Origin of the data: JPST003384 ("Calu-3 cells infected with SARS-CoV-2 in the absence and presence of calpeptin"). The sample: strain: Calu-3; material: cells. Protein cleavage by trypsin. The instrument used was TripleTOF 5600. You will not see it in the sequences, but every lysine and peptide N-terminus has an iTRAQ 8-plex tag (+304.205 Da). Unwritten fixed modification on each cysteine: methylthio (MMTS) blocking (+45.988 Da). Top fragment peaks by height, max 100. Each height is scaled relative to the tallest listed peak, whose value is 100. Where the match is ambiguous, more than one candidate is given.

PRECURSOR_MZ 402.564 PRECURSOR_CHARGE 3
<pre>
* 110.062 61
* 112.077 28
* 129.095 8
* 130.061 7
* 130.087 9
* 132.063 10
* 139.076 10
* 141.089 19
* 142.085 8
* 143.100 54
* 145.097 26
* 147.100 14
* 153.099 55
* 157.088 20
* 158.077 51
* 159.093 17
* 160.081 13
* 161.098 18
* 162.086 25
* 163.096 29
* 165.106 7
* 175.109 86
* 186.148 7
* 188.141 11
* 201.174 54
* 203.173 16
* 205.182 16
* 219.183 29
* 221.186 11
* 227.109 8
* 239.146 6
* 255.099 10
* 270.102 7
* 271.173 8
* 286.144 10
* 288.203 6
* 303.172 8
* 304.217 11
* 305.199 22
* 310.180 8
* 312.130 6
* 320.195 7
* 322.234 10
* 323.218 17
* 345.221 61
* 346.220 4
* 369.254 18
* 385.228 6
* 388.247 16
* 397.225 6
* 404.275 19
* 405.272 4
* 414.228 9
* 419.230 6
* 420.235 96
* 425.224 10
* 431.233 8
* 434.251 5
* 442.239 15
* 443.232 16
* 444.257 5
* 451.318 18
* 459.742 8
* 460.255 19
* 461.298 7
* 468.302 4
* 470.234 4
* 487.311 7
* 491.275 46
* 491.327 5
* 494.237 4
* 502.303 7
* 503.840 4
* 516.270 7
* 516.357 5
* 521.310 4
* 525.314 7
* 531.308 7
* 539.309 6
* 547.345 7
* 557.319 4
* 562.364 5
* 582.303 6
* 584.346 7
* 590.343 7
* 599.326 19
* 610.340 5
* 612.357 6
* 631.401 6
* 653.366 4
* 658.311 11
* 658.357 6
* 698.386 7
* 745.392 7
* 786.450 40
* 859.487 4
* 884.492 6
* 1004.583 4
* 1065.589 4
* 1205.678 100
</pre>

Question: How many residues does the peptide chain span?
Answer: It has 8 residues.

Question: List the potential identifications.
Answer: {"DAVRDGLR": "90%"}

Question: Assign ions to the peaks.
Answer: 1205.678: precursor | 420.235: b1 | 345.221: y3 | 491.275: b2 | 786.450: y7 | 460.255: y4 | 599.326: y5-NH3 | 443.232: y4-NH3 | 442.239: y4-H2O | 271.173: y2-NH3 | 431.233: b5^2 | 459.742: b6^2 | 698.386: y6-NH3 | 590.343: b3 | 288.203: y2